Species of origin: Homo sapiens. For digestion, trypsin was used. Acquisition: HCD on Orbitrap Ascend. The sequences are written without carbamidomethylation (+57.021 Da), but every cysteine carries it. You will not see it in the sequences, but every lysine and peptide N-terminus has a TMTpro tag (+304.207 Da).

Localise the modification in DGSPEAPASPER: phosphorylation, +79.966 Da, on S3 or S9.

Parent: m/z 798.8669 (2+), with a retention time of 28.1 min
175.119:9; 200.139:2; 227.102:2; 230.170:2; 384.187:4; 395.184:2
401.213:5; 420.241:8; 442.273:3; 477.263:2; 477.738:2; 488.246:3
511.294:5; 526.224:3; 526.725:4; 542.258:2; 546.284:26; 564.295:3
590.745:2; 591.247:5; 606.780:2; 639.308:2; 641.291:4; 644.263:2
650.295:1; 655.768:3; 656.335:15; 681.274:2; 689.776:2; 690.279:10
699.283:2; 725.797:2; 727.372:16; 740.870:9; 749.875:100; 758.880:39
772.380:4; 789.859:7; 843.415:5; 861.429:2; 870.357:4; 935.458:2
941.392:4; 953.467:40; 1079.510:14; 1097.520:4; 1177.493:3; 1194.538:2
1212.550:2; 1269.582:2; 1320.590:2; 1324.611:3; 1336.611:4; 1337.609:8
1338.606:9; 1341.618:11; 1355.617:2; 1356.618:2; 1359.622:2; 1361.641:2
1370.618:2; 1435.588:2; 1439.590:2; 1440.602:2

Placement on S3 fits y6 at 656.335, y7 at 727.372 and y9 at 953.467; placement on S9 does not. S3 is the modified position, so the peptide reads DGS[+79.9663]PEAPASPER.

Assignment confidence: secure
Ions assigned: [(175.119, "y1"), (401.213, "y3"), (488.246, "y4"), (656.335, "y6"), (727.372, "y7"), (953.467, "y9"), (1177.493, "y11"), (420.241, "b1"), (477.263, "b2"), (644.263, "b3"), (870.357, "b5"), (941.392, "b6"), (384.187, "y3-NH3"), (542.258, "y5-NH3"), (639.308, "y6-NH3"), (935.458, "y9-H2O"), (1079.510, "y11-H3PO4"), (546.284, "b3-H3PO4"), (772.380, "b5-H3PO4"), (843.415, "b6-H3PO4"), (749.875, "prec-H3PO4^2"), (789.859, "prec-H2O^2"), (227.102, "int(PE)")]